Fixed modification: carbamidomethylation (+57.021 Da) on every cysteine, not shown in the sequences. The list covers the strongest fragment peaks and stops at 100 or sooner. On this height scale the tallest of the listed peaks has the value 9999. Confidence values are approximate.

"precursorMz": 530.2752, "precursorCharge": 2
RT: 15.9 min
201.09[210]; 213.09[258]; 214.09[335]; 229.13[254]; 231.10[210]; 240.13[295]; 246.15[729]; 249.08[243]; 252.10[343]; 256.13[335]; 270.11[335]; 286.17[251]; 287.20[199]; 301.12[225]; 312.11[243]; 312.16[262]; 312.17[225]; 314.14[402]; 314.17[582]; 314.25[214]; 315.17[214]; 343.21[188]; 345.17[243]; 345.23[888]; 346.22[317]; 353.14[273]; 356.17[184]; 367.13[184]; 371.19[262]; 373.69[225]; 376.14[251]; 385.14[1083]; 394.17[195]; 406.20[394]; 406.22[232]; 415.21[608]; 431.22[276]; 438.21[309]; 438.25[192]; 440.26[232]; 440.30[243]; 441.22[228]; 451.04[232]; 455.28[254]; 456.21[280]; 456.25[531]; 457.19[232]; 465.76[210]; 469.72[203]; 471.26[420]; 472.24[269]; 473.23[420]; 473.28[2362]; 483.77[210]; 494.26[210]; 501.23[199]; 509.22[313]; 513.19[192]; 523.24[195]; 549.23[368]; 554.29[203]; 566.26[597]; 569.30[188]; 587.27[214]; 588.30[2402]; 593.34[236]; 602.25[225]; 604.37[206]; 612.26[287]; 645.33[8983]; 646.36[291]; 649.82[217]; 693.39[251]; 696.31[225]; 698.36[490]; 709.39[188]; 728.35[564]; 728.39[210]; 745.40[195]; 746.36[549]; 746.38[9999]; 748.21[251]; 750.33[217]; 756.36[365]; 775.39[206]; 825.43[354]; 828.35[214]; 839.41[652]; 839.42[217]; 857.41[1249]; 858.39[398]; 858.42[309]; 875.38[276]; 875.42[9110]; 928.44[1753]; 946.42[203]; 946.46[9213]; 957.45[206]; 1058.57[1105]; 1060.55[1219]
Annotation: 201.09 internal AE, 213.09 internal ET-H2O, 229.13 y2-NH3, 231.10 internal ET, 246.15 y2, 286.17 a3, 301.12 internal GDQ, 314.17 b3, 373.69 y7(2+), 438.21 y8(2+), 455.28 y4-H2O, 472.24 b5, 473.28 y4, 587.27 b6, 588.30 y5, 645.33 y6, 746.38 y7, 857.41 y8-H2O, 858.39 y8-NH3, 875.42 y8, 928.44 y9-H2O, 946.46 y9
Assignment: IAETGDQVAR, 0.99
Formula: C43H74N14O17; Bond coverage: 7 of 9; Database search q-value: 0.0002; Protein's organism: Caulobacter vibrioides

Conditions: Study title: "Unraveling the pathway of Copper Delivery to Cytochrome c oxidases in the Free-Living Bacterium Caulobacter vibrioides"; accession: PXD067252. The sample material stems from Caulobacter vibrioides NA1000. Experimental condition: strain: NA1000; material: whole cells. The digest was prepared with trypsin. Instrument = timsTOF Pro.